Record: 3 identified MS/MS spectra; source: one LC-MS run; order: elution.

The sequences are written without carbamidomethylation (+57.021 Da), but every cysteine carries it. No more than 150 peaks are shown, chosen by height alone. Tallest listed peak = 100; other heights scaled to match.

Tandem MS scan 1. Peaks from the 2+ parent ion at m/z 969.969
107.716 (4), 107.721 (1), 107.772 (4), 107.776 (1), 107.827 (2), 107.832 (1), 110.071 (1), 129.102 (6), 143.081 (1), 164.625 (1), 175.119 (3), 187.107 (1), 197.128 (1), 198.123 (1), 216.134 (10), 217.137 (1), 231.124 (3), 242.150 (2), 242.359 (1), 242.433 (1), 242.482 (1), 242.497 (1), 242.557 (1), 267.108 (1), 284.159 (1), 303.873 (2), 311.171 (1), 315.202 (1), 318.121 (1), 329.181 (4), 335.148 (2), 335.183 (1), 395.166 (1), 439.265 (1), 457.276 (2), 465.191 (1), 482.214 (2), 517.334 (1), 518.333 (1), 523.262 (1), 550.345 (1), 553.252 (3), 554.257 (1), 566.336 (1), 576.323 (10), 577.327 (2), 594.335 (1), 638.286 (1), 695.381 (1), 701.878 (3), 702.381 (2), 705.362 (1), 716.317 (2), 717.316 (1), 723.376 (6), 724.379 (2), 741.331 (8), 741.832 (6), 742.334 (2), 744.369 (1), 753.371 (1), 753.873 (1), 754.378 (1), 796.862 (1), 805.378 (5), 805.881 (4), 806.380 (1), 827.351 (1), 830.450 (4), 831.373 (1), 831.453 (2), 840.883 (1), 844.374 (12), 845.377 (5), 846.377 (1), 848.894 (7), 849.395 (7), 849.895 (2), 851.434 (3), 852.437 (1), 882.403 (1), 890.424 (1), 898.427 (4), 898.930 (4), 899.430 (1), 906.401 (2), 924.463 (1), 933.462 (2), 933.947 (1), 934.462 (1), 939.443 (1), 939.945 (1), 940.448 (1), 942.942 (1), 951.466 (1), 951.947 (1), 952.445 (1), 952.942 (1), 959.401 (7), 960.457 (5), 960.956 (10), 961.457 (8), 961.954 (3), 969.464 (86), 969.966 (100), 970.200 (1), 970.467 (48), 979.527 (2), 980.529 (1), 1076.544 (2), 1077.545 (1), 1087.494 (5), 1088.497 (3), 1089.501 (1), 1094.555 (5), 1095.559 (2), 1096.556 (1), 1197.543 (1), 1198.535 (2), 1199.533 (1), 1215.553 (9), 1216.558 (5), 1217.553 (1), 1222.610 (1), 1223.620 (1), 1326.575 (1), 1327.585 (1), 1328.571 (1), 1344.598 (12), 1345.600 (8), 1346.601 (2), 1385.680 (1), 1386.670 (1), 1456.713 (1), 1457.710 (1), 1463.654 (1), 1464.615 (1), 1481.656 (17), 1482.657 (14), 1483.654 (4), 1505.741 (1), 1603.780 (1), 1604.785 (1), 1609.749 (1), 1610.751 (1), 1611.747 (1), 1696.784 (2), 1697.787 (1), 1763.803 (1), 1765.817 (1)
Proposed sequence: AAVSKHEQKDQYAFCR at M+1
ID confidence: very high, 99%
Formula: C83H128N26O26S
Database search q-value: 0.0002
Protein match: Triadin (TRDN, Q13061)
Taxon: Homo sapiens
Stretches of unproven order: none
Annotated peaks:
ion	m/z
y1	175.119
y2	335.148
y3	482.214
y4	553.252
y5	716.317
y6	844.374
y7	959.401
y8	1087.494
y9	1215.553
y10	1344.598
y11	1481.656
y11^2	741.331
y12	1609.749
y12^2	805.378
y13	1696.784
y13^2	848.894
y14^2	898.427
y15^2	933.947
b2	143.081
b3	242.150
b4	329.181
b5	457.276
b6	594.335
b7	723.376
b8	851.434
b9	979.527
b10	1094.555
b11	1222.610
b12	1385.680
b13	1456.713
b14	1603.780
b15	1763.803
b15^2	882.403
y2-NH3	318.121
y3-NH3	465.191
y6-NH3	827.351
y9-H2O	1197.543
y9-NH3	1198.535
y10-H2O	1326.575
y11-H2O	1463.654
y11-NH3	1464.615
y12-NH3^2	796.862
b4-H2O	311.171
b5-H2O	439.265
b6-H2O	576.323
b7-H2O	705.362
b10-H2O	1076.544
a6	566.336
a7	695.381
p-H2O^2	960.457
p-NH3^2	960.956
p^2	969.464
VS internal	187.107
SK-H2O internal	198.123
SK internal	216.134
HE internal	267.108
VSK internal	315.202
HEQ internal	395.166
KHEQ internal	523.262
H immonium	110.071
SK internal iso1	217.137
y4 iso1	554.257
b6-H2O iso1	577.327
y5 iso1	717.316
b7 iso1	724.379
y11^2 iso1	741.832
y11^2 iso2	742.334
y12^2 iso1	805.881
y12^2 iso2	806.380
y6 iso1	845.377
y6 iso2	846.377
y13^2 iso1	849.395
y13^2 iso2	849.895
b8 iso1	852.437
y14^2 iso1	898.930
y14^2 iso2	899.430
p-NH3^2 iso1	961.457
p-NH3^2 iso2	961.954
p^2 iso1	969.966
p^2 iso2	970.467
b9 iso1	980.529
b10-H2O iso1	1077.545
y8 iso1	1088.497
y8 iso2	1089.501
b10 iso1	1095.559
b10 iso2	1096.556
y9-NH3 iso1	1199.533
y9 iso1	1216.558
y9 iso2	1217.553
b11 iso1	1223.620
y10-H2O iso1	1327.585
y10 iso1	1345.600
y10 iso2	1346.601
b13 iso1	1457.710
y11 iso1	1482.657
y11 iso2	1483.654
b14 iso1	1604.785
y12 iso1	1610.751
y12 iso2	1611.747
y13 iso1	1697.787

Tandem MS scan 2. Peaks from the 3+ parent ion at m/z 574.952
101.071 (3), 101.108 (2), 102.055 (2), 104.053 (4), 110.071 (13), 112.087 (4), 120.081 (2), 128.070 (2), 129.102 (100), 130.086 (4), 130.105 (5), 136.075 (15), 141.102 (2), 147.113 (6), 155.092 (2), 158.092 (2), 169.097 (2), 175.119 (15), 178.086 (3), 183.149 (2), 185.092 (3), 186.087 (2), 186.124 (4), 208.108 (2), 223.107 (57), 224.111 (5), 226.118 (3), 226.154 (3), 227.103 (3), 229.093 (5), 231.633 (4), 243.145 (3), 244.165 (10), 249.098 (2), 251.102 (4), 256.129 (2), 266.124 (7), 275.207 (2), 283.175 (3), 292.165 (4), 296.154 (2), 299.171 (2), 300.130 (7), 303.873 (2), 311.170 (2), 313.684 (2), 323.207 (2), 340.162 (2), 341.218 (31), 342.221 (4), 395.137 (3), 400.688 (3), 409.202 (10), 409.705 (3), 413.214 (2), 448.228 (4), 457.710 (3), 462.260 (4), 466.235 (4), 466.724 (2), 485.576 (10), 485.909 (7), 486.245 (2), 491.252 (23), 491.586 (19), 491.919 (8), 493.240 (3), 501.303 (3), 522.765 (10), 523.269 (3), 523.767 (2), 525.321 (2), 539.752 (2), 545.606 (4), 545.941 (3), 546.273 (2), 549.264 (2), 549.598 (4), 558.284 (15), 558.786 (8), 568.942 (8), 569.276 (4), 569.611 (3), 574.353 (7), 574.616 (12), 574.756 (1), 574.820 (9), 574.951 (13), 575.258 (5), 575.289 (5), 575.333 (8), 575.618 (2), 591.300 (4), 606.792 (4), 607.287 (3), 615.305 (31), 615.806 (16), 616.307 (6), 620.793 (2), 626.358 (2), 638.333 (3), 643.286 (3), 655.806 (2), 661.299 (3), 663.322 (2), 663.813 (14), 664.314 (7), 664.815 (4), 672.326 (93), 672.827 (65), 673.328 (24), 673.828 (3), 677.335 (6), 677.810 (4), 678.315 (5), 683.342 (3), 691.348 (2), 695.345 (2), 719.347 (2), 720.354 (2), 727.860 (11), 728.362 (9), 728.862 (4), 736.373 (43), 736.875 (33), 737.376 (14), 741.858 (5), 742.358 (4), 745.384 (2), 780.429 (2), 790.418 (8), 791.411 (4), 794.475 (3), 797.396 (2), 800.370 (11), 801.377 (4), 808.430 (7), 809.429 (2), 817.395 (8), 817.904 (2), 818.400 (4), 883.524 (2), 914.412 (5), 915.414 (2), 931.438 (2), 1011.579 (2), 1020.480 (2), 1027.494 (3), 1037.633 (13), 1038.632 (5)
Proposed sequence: SYKNNALNPEEMRR at M+1
ID confidence: very high, 99%
Formula: C71H116N24O24S
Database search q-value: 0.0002
Protein match: Importin subunit alpha-7 (KPNA6, O60684)
Taxon: Homo sapiens
Stretches of unproven order: P9-E10, M12-R13
Annotated peaks:
ion	m/z
y1	175.119
y3	462.260
y3^2	231.633
y4	591.300
y4^2	296.154
y6	817.395
y6^2	409.202
y7	931.438
y8^2	522.765
y9^2	558.284
y10^2	615.305
y11^2	672.326
y12^2	736.373
y12^3	491.252
y13^3	545.606
b2	251.102
b4	493.240
b6	678.315
y1-NH3	158.092
y6-NH3	800.370
y6-NH3^2	400.688
y7-NH3	914.412
y7-NH3^2	457.710
y8-NH3	1027.494
y10-NH3^2	606.792
y11-H2O^2	663.322
y11-NH3^2	663.813
y12-NH3^2	727.860
a2	223.107
p-NH3^3	568.942
p^3	574.616
NA internal	186.087
PE internal	227.103
NN internal	229.093
KN internal	243.145
YK internal	292.165
NAL internal	299.171
NNA internal	300.130
NNAL internal	413.214
PEEMR internal	643.286
K immonium	101.108
E immonium	102.055
M immonium	104.053
R-NH3 immonium	112.087
Y immonium	136.075
a2 iso1	224.111
y6^2 iso1	409.705
y12^3 iso1	491.586
y12^3 iso2	491.919
y8^2 iso1	523.269
y8^2 iso2	523.767
y13^3 iso1	545.941
y13^3 iso2	546.273
y9^2 iso1	558.786
p-NH3^3 iso1	569.276
p-NH3^3 iso2	569.611
p^3 iso1	574.951
p^3 iso2	575.289
p^3 iso3	575.618
y10^2 iso1	615.806
y10^2 iso2	616.307
y11-NH3^2 iso1	664.314
y11-NH3^2 iso2	664.815
y11^2 iso1	672.827
y11^2 iso2	673.328
y11^2 iso3	673.828
y12-NH3^2 iso1	728.362
y12-NH3^2 iso2	728.862
y12^2 iso1	736.875
y12^2 iso2	737.376
y6-NH3 iso1	801.377
y6 iso1	818.400
y7-NH3 iso1	915.414

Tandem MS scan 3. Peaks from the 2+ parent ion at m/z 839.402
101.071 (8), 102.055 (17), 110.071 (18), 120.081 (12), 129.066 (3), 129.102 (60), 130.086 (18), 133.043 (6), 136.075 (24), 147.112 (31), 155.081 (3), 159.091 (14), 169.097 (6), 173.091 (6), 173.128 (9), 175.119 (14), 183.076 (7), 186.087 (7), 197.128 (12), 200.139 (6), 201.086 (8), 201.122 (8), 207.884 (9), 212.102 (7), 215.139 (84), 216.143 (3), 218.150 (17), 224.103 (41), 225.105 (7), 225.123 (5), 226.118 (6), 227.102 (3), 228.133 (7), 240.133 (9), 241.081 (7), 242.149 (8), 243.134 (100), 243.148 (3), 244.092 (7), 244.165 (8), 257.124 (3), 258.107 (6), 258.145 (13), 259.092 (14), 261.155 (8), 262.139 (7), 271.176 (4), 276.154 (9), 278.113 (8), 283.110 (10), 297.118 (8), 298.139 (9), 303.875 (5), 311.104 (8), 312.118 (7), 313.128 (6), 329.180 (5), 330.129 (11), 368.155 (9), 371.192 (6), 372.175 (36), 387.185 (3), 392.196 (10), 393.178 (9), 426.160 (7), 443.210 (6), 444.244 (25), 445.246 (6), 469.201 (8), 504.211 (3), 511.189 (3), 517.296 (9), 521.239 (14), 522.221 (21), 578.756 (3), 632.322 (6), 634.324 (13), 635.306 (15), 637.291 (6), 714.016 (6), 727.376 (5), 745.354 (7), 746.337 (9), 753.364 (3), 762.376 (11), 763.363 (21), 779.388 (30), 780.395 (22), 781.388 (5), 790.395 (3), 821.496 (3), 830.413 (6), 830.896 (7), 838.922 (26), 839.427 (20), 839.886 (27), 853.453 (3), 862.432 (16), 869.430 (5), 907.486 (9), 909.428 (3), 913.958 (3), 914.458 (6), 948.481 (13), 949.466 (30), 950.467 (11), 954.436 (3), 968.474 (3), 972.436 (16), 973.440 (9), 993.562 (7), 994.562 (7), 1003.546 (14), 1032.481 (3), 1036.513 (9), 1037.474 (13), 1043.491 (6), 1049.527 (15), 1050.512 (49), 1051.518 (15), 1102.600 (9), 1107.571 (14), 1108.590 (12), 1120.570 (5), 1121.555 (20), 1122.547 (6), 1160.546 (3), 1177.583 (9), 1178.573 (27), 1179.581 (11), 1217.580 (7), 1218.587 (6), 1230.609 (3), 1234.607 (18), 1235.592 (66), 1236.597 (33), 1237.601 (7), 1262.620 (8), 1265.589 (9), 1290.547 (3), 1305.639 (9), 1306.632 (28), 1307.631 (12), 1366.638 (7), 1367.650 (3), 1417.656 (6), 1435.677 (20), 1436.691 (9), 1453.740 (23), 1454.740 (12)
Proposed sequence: LEEAGGATSVQIEMN(+0.98)K
ID confidence: high, 95%
Formula: C69H116N18O28S
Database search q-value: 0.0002
Stretches of unproven order: L1-E2
Annotated peaks:
ion	m/z
y1	147.112
y2	262.139
y3	393.178
y4	522.221
y5	635.306
y6	763.363
y7	862.432
y8	949.466
y9	1050.512
y10	1121.555
y11	1178.573
y12	1235.592
y13	1306.632
y14	1435.677
b2	243.134
b3	372.175
b4	443.210
b11	1043.491
y1-H2O	129.102
y1-NH3	130.086
y4-H2O	504.211
y6-H2O	745.354
y6-NH3	746.337
y12-H2O	1217.580
y14-H2O	1417.656
b2-H2O	225.123
a2	215.139
p-NH3^2	830.896
AG internal	129.066
AT-H2O internal	155.081
AT internal	173.091
EA-H2O internal	183.076
AGG internal	186.087
VQ-CO internal	200.139
EA internal	201.086
VQ internal	228.133
EE-H2O internal	241.081
QI internal	242.149
AGGA internal	257.124
EAG internal	258.107
EE internal	259.092
EEA-H2O internal	312.118
EEA internal	330.129
QIE internal	371.192
Q immonium	101.071
E immonium	102.055
a2 iso1	216.143
y8 iso1	950.467
y9 iso1	1051.518
y11 iso1	1179.581
y12-H2O iso1	1218.587
y12 iso1	1236.597
y12 iso2	1237.601
y13 iso1	1307.631
y14 iso1	1436.691

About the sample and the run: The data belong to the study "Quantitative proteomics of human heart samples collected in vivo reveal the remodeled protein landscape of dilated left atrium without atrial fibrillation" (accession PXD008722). Sample organism: Homo sapiens. Deep label-free proteomics of cardiac biopsies taken during mitral valve surgery from patients with mitral valve regurgitation and dilated left atrium but no atrial fibrillation, comparing right atrium, left atrium and left ventricle. These runs cover only right atrial biopsies from three individuals, each pre-fractionated into 12 high-pH fractions. Digest: trypsin. Recorded with HCD fragmentation (instrument: Q Exactive).